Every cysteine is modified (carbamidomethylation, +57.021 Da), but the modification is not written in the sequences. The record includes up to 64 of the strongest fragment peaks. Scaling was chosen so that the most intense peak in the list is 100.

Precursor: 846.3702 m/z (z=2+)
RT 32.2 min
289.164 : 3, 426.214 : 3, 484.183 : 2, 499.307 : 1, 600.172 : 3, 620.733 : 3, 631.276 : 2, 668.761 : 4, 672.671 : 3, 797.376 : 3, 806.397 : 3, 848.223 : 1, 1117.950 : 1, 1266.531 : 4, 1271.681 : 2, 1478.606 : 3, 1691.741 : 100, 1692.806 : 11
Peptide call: GRPDPY(+79.97)AY(+79.97)IPLNR
Match confidence: 90%
Modifications: phosphorylation on Y6 and phosphorylation on Y8 | Error: -0.7 ppm | Explained intensity: 77% | Protein's organism: Homo sapiens | Residues whose order the peaks leave open: G1-R2, P3-D4, P5-I9, P10-L11, N12-R13
Peaks accounted for:
289.164 : 3 "y2", 426.214 : 3 "b4", 484.183 : 2 "none", 499.307 : 1 "y4", 600.172 : 3 "none", 620.733 : 3 "none", 631.276 : 2 "none", 668.761 : 4 "none", 672.671 : 3 "none", 797.376 : 3 "precursor-H3PO4++", 806.397 : 3 "none", 848.223 : 1 "none", 1117.950 : 1 "none", 1266.531 : 4 "y9", 1271.681 : 2 "none", 1478.606 : 3 "y11", 1691.741 : 100 "precursor", 1692.806 : 11 "none"

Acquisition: Origin (species): Homo sapiens. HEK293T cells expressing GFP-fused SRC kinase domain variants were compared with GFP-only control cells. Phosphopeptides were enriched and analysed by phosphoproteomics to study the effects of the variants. Digest: trypsin.